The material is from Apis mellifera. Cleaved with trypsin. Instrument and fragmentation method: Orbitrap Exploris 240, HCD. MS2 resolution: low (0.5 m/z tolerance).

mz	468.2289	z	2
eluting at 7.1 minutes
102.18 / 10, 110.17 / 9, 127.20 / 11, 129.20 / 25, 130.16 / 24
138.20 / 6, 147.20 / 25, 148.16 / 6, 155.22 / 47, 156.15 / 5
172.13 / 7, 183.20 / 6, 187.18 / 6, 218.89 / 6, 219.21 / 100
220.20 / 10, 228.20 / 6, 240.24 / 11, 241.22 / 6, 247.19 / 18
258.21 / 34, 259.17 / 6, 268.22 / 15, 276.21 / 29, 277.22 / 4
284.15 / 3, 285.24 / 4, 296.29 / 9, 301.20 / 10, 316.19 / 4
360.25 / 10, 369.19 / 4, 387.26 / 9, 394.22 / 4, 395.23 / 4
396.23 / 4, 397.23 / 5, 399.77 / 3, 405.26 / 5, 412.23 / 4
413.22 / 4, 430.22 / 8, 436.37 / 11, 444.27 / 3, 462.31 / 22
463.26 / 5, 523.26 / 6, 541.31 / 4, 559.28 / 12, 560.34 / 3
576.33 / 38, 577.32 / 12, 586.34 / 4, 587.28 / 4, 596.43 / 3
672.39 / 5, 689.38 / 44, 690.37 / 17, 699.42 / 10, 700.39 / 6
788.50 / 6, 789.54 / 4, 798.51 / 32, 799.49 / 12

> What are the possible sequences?
#1 M[Oxidation]VINGEEK (99%)

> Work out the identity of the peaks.
ion	m/z
y1-H2O	129.20
y1	147.20
a2	219.21
b2	247.19
y2-H2O	258.21
y2	276.21
b3	360.25
y3-H2O	387.26
y3	405.26
y4-H2O	444.27
y4	462.31
y4 iso1	463.26
y5-NH3	559.28
y5-NH3 iso1	560.34
y5	576.33
y5 iso1	577.32
y6-NH3	672.39
y6	689.38
y6 iso1	690.37
y7	788.50

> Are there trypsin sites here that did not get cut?
Missed cleavages: none.

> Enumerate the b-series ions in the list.
b2 and b3.

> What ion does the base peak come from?
Ion a2 is the peak at m/z 219.21: the first 2 residues (MV), charge 1+, minus CO.